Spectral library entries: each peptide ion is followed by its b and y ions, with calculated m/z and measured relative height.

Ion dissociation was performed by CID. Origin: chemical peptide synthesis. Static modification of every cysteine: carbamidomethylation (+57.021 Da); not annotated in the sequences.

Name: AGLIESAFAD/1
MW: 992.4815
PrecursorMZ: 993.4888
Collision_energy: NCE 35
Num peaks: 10
355.234 10 b4
484.277 70 b5
510.219 60 y5
571.309 80 b6
639.262 100 y6
642.346 430 b7
752.346 30 y7
789.414 849 b8
860.451 999 b9
865.430 10 y8

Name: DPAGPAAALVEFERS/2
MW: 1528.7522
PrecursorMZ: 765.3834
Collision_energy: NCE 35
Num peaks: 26
262.151 50 y2
284.124 90 b3
341.146 200 b4
391.194 60 y3
438.198 20 b5
509.235 130 b6
538.262 340 y4
580.273 430 b7
595.314 190 y11²⁺
623.825 160 y12²⁺
651.310 340 b8
659.344 50 y13²⁺
667.305 519 y5
707.870 170 y14²⁺
712.862 999 b14²⁺
863.462 340 b10
879.457 539 y7
950.494 759 y8
992.505 180 b11
1021.531 350 y9
1092.568 60 y10
1139.573 70 b12
1189.621 689 y11
1246.643 420 y12
1268.616 50 b13
1317.680 80 y13

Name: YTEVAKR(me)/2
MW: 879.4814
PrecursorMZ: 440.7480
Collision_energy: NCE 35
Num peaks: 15
189.135 210 y1
244.171 20 y4²⁺
265.118 290 b2
308.692 330 y5²⁺
317.230 140 y2
346.684 80 b6²⁺
359.216 679 y6²⁺
388.267 519 y3
394.161 150 b3
487.335 519 y4
493.229 80 b4
564.266 40 b5
616.378 999 y5
692.361 60 b6
717.425 180 y6

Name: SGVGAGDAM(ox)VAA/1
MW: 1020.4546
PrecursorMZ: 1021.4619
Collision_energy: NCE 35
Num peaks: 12
407.196 20 y4
429.209 10 b6
478.233 30 y5
544.236 70 b7
593.260 20 y6
615.273 80 b8
650.281 40 y7
721.319 40 y8
762.309 350 b9
778.340 80 y9
861.377 959 b10
932.414 999 b11

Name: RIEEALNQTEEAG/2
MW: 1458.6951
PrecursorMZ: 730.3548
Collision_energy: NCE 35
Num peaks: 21
276.119 30 y3
399.235 40 b3
405.162 20 y4
506.209 80 y5
528.278 110 b4
592.799 120 b10²⁺
599.315 100 b5
634.268 60 y6
657.320 559 b11²⁺
692.839 999 b12²⁺
712.399 380 b6
748.311 110 y7
826.442 130 b7
861.395 40 y8
932.432 30 y9
954.500 240 b8
1055.548 140 b9
1061.475 20 y10
1184.591 180 b10
1190.517 10 y11
1313.633 30 b11

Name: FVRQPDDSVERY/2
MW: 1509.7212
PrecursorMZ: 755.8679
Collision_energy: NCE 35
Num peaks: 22
247.144 10 b2
338.182 110 y2
403.245 160 b3
467.225 20 y3
473.225 20 b8²⁺
490.720 140 y8²⁺
531.304 80 b4
566.293 20 y4
587.280 20 b10²⁺
632.799 40 y10²⁺
653.325 999 y5
665.331 509 b11²⁺
682.334 20 y11²⁺
743.383 420 b6
768.352 400 y6
858.410 929 b7
883.379 20 y7
945.442 50 b8
980.432 240 y8
1044.511 70 b9
1108.491 50 y9
1173.553 130 b10

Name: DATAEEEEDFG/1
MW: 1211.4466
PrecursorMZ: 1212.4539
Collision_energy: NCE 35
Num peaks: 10
488.199 10 b5
617.241 30 b6
725.262 10 y6
746.284 60 b7
854.305 10 y7
875.326 140 b8
925.342 20 y8
990.353 320 b9
1026.390 30 y9
1137.422 999 b10

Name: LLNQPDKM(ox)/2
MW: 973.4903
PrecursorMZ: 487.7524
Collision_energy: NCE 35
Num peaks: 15
166.053 60 y1
227.175 240 b2
294.148 70 y2
341.218 150 b3
374.668 310 y6²⁺
405.229 90 b7²⁺
409.175 60 y3
431.210 120 y7²⁺
469.277 599 b4
506.228 999 y4
634.286 80 y5
681.357 60 b6
748.329 759 y6
809.452 150 b7
861.413 40 y7